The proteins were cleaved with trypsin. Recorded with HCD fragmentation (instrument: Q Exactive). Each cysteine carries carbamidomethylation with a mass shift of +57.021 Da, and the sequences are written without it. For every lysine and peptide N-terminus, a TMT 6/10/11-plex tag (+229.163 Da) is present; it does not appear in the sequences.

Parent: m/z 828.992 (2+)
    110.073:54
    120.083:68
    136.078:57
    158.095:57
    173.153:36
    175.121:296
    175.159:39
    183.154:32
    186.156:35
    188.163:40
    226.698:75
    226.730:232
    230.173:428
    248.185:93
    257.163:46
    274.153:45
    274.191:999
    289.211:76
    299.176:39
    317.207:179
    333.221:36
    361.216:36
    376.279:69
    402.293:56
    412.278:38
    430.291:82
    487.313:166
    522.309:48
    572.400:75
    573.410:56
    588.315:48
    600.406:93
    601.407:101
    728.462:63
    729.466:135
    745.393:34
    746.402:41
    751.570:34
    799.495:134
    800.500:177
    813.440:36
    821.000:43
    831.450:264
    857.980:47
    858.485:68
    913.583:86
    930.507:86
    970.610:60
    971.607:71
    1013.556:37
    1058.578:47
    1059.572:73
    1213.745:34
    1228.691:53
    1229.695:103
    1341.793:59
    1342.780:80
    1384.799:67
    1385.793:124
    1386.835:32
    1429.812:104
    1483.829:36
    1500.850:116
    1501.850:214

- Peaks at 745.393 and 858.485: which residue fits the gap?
  They sit 113.092 apart, and that matches leucine or isoleucine (L/I) (residue mass 113.084).

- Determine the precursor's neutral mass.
  1655.969 Da. Working: subtract the proton mass 1.00728 from the m/z, then multiply by 2.

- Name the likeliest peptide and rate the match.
  SLGIQAIGLEGDVR
Match confidence: 99%

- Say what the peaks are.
  175.12 is y1; 274.19 is y2; 745.39 is y7; 858.49 is y8; 317.21 is b1; 430.29 is b2; 487.31 is b3; 600.41 is b4; 728.46 is b5; 799.50 is b6; 158.10 is y1-17; 257.16 is y2-17; 412.28 is b2-18; 289.21 is a1; 402.29 is a2; 572.40 is a4; 299.18 is int GIQ; 230.17 is intact tag; 573.41 is a4 M+1